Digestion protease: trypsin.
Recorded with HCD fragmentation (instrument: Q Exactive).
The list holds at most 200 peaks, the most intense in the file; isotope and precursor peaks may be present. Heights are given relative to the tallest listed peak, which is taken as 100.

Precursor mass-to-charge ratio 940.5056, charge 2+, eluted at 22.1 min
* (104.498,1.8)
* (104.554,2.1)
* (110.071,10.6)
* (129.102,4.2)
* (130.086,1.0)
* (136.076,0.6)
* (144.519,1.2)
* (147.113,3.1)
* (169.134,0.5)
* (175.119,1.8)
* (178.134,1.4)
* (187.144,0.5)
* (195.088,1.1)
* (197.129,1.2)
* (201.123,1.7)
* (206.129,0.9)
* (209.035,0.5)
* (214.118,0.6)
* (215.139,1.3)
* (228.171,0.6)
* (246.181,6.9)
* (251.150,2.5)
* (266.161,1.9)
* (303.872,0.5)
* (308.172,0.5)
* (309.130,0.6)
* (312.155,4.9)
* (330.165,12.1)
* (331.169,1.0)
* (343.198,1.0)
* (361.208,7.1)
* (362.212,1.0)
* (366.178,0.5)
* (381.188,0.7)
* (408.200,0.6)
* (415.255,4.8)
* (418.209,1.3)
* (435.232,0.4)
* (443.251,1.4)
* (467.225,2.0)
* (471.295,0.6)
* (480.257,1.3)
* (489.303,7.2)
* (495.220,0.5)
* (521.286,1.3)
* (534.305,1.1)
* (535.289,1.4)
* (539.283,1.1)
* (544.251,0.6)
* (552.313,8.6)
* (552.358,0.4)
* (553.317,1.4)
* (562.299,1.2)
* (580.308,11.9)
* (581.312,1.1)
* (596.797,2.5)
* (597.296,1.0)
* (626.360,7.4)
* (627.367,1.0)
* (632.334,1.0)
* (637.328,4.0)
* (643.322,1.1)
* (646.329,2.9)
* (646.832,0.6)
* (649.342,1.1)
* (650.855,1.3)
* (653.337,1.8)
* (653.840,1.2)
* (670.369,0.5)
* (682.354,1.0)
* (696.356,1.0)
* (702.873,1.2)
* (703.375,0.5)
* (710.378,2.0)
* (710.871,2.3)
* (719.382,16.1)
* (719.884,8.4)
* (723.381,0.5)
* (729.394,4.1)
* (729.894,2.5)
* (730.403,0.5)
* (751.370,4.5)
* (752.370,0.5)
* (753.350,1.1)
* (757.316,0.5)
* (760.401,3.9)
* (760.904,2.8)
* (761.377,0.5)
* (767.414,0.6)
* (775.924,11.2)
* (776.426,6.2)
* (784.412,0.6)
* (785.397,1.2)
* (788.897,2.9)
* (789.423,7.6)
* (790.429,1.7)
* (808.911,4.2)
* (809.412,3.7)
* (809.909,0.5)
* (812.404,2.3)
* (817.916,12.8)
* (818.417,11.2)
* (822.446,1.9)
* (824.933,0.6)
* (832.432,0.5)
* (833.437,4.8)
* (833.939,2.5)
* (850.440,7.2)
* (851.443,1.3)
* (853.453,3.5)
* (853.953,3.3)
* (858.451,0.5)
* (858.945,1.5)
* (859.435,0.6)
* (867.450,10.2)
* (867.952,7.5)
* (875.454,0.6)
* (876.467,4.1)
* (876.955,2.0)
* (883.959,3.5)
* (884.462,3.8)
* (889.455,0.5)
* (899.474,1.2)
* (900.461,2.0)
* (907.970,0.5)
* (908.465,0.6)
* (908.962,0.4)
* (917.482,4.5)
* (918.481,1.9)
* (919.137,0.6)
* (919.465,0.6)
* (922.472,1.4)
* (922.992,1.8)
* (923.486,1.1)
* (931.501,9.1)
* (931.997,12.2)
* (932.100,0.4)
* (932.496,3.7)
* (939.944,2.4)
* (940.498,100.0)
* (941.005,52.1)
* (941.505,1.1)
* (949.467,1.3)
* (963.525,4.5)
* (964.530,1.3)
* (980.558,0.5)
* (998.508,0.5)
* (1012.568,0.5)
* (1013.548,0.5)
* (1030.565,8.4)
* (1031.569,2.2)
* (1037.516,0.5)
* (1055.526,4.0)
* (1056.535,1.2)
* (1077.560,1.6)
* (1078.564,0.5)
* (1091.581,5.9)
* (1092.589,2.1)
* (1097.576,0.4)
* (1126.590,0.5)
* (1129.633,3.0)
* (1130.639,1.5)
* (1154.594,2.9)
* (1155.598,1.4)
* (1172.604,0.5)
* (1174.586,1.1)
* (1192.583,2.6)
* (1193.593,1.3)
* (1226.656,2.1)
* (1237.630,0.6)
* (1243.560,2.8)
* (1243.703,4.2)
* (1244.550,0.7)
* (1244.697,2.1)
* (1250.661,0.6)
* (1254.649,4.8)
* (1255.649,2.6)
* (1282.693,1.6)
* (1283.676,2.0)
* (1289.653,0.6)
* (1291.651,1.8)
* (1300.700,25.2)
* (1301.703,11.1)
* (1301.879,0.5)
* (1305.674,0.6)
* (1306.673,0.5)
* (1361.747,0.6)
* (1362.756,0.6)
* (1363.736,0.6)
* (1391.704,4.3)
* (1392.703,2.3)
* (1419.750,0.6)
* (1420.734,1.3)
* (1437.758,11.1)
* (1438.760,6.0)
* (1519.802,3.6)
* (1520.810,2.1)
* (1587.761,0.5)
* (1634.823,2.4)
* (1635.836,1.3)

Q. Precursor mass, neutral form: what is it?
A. 1878.997 Da, i.e. (m/z − 1.00728) × 2.

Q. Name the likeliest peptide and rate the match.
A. LTDIHGNVLQYHKDVK
Certainty: 99%

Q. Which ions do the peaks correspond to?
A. y1 at 147.11, y2 at 246.18, y3 at 361.21, y4 at 489.30, y5 at 626.36, y6 at 789.42, y7 at 917.48, y8 at 1030.57, y9 at 1129.63, y11 at 1300.70, y11(2+) at 650.86, y12 at 1437.76, y12(2+) at 719.38, y13(2+) at 775.92, y14(2+) at 833.44, y15(2+) at 883.96, b2 at 215.14, b3 at 330.17, b4 at 443.25, b5 at 580.31, b6 at 637.33, b7 at 751.37, b8 at 850.44, b9 at 963.53, b10 at 1091.58, b11 at 1254.65, b12 at 1391.70, b12(2+) at 696.36, b13 at 1519.80, b13(2+) at 760.40, b14 at 1634.82, b14(2+) at 817.92, b15(2+) at 867.45, y1-H2O at 129.10, y1-NH3 at 130.09, y2-H2O at 228.17, y3-H2O at 343.20, y4-H2O at 471.30, y7-H2O at 899.47, y7-NH3 at 900.46, y8-NH3 at 1013.55, y10-NH3 at 1226.66, y11-H2O at 1282.69, y11-NH3 at 1283.68, y12-H2O at 1419.75, y12-NH3 at 1420.73, y12-H2O(2+) at 710.38, y12-NH3(2+) at 710.87, y13-NH3(2+) at 767.41, y15-NH3(2+) at 875.45, b2-H2O at 197.13, b3-H2O at 312.16, b5-H2O at 562.30, b8-H2O at 832.43, b11-NH3 at 1237.63, b14-H2O(2+) at 808.91, b15-H2O(2+) at 858.45, b15-NH3(2+) at 858.95, a2 at 187.14, a4 at 415.26, a5 at 552.31, a7 at 723.38, a8 at 822.45, parent-H2O(2+) at 931.50, parent-NH3(2+) at 932.00, parent(2+) at 940.50, internal HG at 195.09, internal NV at 214.12, internal IH at 251.15, internal HK at 266.16, internal IHG at 308.17, internal HGN at 309.13, internal DIH at 366.18, internal HKD at 381.19, internal HGNV at 408.20, internal TDIH at 467.23, internal HKDV at 480.26, internal YHKD at 544.25, immonium H at 110.07, immonium Y at 136.08, b3+i at 331.17, y3+i at 362.21, a5+i at 553.32, b5+i at 581.31, y5+i at 627.37, y12(2+)+i at 719.88, b7+i at 752.37, b13(2+)+i at 760.90, y13(2+)+i at 776.43, y6+i at 790.43, b14-H2O(2+)+i at 809.41, b14-H2O(2+)+2i at 809.91, b14(2+)+i at 818.42, y14(2+)+i at 833.94, b8+i at 851.44, b15(2+)+i at 867.95, y15(2+)+i at 884.46, y7+i at 918.48, parent-NH3(2+)+i at 932.50, parent(2+)+i at 941.01, parent(2+)+2i at 941.51, b9+i at 964.53, y8+i at 1031.57, b10+i at 1092.59, y9+i at 1130.64, b11+i at 1255.65, y11+i at 1301.70, b12+i at 1392.70, y12+i at 1438.76, b13+i at 1520.81, b14+i at 1635.84

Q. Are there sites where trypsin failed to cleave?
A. 1 missed: after K13.